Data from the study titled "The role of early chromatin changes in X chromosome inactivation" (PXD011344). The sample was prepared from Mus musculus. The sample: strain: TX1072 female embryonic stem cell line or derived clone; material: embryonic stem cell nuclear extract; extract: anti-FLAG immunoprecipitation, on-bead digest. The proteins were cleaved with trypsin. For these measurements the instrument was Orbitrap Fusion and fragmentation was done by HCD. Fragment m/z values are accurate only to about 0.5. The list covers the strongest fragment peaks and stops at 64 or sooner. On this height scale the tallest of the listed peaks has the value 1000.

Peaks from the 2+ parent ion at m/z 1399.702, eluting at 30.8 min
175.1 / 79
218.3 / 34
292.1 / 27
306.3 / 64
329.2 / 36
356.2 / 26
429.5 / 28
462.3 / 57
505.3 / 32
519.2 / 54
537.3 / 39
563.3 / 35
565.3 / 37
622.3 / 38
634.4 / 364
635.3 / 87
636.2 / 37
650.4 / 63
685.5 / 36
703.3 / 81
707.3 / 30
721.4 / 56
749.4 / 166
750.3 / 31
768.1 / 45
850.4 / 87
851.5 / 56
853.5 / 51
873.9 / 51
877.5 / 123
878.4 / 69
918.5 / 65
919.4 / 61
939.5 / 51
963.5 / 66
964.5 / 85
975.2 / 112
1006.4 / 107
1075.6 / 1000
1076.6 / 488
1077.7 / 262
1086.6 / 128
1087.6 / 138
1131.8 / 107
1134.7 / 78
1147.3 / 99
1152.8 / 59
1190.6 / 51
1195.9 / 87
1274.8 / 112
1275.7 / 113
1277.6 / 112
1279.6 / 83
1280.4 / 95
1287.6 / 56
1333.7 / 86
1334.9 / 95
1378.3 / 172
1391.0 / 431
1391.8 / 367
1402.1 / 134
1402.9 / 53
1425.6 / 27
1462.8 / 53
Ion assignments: {"175.1": "y1", "306.3": "y2", "462.3": "y4", "634.4": "y6", "749.4": "y7", "877.5": "y8", "1006.4": "y9", "1134.7": "y10", "1333.7": "y12", "1462.8": "y13", "918.5": "y17^2+", "975.2": "y18^2+", "1131.8": "y21^2+", "1195.9": "y23^2+", "1277.6": "y24^2+", "537.3": "b6", "650.4": "b7", "721.4": "b8", "850.4": "b9", "963.5": "b10", "519.2": "b6-H2O", "703.3": "b8-H2O", "1190.6": "b13-H2O", "622.3": "a7", "1391.0": "precursor-H2O^2+", "635.3": "y6 13C", "750.3": "y7 13C", "851.5": "b9 13C", "878.4": "y8 13C"}
Ranked matches:
1. TGSYGALAEISASKEAQKEKDTAGVMR | 0.99
PTMs: none | Monoisotopic mass: 2797.3916 Da | Share of listed intensity explained: 41% | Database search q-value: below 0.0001 | Stretches of unproven order: T1-S3, G5-A6, S11-K14, A16-Q17, T22-A23, G24-V25